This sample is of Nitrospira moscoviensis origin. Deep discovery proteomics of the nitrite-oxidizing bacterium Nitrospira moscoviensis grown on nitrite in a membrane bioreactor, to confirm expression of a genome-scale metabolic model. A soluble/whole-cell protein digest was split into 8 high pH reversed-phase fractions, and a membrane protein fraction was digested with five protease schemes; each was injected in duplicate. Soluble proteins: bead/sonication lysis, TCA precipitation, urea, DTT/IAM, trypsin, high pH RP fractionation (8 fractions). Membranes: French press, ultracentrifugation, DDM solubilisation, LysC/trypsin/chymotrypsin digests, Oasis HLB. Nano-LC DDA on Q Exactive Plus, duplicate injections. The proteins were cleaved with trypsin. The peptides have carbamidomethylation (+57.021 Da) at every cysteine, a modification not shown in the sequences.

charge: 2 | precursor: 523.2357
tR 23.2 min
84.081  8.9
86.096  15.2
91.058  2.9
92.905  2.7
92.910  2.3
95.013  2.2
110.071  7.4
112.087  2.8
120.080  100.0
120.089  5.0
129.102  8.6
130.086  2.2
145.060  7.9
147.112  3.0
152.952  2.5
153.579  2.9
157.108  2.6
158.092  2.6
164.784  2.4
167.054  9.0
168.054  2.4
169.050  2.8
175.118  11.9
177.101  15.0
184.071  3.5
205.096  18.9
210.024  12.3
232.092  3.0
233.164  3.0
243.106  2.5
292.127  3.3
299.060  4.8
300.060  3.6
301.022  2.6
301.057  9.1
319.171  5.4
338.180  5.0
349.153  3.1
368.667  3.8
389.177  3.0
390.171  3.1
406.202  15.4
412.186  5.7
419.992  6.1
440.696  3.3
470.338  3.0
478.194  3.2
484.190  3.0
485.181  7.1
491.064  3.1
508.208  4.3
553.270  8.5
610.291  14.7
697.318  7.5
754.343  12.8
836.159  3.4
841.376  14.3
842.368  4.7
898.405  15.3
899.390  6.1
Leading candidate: FGSGSGFSGSR 0.99
Modifications: none | Formula: C44H64N14O16 | Monoisotopic mass: 1044.4625 Da | Precursor mass error: -5.4 ppm | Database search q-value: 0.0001 | Protein: Pentapeptide repeat-containing protein (NITMOv2_1338, A0A0K2G9W8) | Position in protein: 244-254 | Organism: Nitrospira moscoviensis | Observed mass: 1044.457 Da
Identified fragments:
m/z 175.12: y_1
m/z 319.17: y_3
m/z 406.20: y_4
m/z 553.27: y_5
m/z 610.29: y_6
m/z 697.32: y_7
m/z 754.34: y_8
m/z 841.38: y_9
m/z 205.10: b_2
m/z 292.13: b_3
m/z 349.15: b_4
m/z 157.11: y_1-18
m/z 158.09: y_1-17
m/z 389.18: y_4-17
m/z 368.67: y_8-18^2
m/z 412.19: y_9-18^2
m/z 440.70: y_10-18^2
m/z 177.10: a_2
m/z 145.06: internal GS
m/z 232.09: internal SGS
m/z 112.09: imm(R-17)
m/z 120.08: imm(F)